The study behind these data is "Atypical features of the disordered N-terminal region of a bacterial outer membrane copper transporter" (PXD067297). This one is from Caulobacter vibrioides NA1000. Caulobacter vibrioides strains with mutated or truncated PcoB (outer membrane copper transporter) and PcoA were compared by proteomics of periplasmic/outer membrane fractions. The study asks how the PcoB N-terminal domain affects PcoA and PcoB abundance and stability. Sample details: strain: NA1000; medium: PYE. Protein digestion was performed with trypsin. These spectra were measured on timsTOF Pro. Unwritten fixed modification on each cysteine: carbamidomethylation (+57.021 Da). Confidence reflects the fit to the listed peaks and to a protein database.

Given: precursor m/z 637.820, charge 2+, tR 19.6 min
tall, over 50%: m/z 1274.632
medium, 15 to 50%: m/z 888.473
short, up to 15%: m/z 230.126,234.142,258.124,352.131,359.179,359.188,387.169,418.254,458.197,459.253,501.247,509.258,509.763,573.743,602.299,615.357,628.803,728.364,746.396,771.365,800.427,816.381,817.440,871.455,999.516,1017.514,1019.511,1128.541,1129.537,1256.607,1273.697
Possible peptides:
  AWEAAMRPNTK (prob. 0.99)
Mods: none
Formula: C55H87N17O16S
Calculated monoisotopic mass: 1273.6237 Da
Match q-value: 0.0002
Source protein: O-succinylhomoserine sulfhydrylase (metZ, A0A0H3C9I9)
Neutral mass: 1273.625 Da
Stretches of unproven order: P8-T10
Fragment ions: 1274.632 precursor, 888.473 y(8), 1017.514 y(9), 258.124 b(2), 746.396 y(6), 817.440 y(7), 459.253 y(4), 230.126 a(2), 387.169 b(3), 816.381 b(7), 602.299 y(10)^2+, 509.258 y(9)^2+, 871.455 y(8)-NH3, 615.357 y(5), 628.803 precursor-H2O^2+, 359.188 internal-AMR, 999.516 y(9)-H2O, 1128.541 b(10), 1129.537 b(10) 13C, 458.197 b(4)